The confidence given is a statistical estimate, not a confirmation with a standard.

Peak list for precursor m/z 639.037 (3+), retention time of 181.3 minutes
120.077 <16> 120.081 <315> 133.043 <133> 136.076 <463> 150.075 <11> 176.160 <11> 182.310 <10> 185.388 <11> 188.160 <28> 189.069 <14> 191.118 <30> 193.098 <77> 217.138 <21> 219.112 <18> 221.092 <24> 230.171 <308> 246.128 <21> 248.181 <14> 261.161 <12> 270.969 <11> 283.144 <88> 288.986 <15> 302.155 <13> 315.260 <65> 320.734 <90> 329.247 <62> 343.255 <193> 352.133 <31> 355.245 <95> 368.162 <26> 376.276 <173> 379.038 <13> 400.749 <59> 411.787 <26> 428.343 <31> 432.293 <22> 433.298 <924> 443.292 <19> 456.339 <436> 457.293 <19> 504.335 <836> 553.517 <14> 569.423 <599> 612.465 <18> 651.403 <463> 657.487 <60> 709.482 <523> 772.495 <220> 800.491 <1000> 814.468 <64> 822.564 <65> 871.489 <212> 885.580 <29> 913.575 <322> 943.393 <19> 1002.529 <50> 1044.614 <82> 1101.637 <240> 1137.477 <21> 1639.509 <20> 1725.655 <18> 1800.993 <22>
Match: [TMT6plex]-LILAC[Carbamidomethyl]IMGYFAGK[TMT6plex]
P(correct): 99%
Molecular formula: C84[13C]8H149N17[15N]2O20S2
Calculated mass: 1914.0877 Da
Share of listed intensity explained: 84%
Source protein: OCIA domain-containing protein 1 (OCIAD1, Q9NX40)
Protein positions: 79-91
Taxon: Homo sapiens
Order not fixed by the main ion series: A4-C5
Ions assigned: 376.276 is y1+ +K[TMT6plex] | 433.298 is y2+ +G | 504.335 is y3+ +A | 651.403 is y4+ +F | 814.468 is y5+ +Y | 871.489 is y6+ +G | 1002.529 is y7+ +M | 343.255 is b1+ +[TMT6plex]-L | 456.339 is b2+ +I | 569.423 is b3+ +L | 800.491 is b5+ +AC[Carbamidomethyl] | 913.575 is b6+ +I | 1044.614 is b7+ +M | 1101.637 is b8+ +G | 315.260 is a1+ | 428.343 is a2+ | 772.495 is a5+ | 885.580 is a6+ | 189.069 is internal MG | 191.118 is internal FA-CO | 193.098 is internal GY-CO | 219.112 is internal FA | 221.092 is internal GY | 302.155 is internal IMG | 352.133 is internal MGY | 368.162 is internal GYF | 120.081 is immonium F | 133.043 is immonium C(cam) | 136.076 is immonium Y | 230.171 is whole tag

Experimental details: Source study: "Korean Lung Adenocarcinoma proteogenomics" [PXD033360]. The sample analysed here came from Homo sapiens. Recorded for this sample: material: lung tissue; clinical group: never-smoker lung adenocarcinoma without EGFR or ALK alteration; extract: tryptic peptides, high-pH reversed-phase fraction, global proteome; fraction: 21. Enzyme: trypsin. Fragment spectra were generated by HCD and measured on Q Exactive.